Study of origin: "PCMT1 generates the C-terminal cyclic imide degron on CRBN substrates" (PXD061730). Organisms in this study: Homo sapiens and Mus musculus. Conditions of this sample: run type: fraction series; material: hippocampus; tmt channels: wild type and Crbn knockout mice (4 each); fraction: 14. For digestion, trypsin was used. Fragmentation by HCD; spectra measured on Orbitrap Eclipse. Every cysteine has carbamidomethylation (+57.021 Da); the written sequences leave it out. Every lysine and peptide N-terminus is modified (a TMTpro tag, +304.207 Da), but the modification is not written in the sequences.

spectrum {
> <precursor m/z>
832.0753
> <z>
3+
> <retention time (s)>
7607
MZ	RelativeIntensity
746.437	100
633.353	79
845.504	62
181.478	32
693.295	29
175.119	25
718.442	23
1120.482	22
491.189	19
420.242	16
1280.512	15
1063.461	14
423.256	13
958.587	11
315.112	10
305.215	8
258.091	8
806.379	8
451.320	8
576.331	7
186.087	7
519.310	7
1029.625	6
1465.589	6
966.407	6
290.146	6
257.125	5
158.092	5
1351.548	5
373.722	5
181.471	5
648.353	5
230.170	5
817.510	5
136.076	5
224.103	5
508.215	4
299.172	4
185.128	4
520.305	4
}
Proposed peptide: DVGGIVLANACGPCIGQW[+31.9898]DR [0.90]
Mods: dioxidation on W18; Elemental formula: C99[13C]7H169N29[15N]2O34S2; Theoretical neutral mass: 2493.2065 Da; Mass error: -1.0 ppm; Cleavages seen: 18 of 19; Organism: Mus musculus; Measured neutral mass: 2493.204 Da; Residues whose order the peaks leave open: G16-Q17
Explained peaks:
  746.437 b5+
  633.353 b4+
  845.504 b6+
  693.295 y5+
  175.119 y1+
  718.442 a5+
  1120.482 y9+
  491.189 y3-NH3+
  420.242 b1+
  1280.512 y10+
  1063.461 y8+
  958.587 b7+
  315.112 internal CGP
  305.215 whole tag
  258.091 internal PC
  806.379 y6+
  576.331 b3+
  186.087 internal AN
  519.310 b2+
  1029.625 b8+
  1465.589 y12+
  966.407 y7+
  290.146 y2+
  257.125 internal ANA
  158.092 y1-NH3+
  1351.548 y11+
  817.510 a6+
  508.215 y3+
  299.172 internal LAN
  185.128 internal LA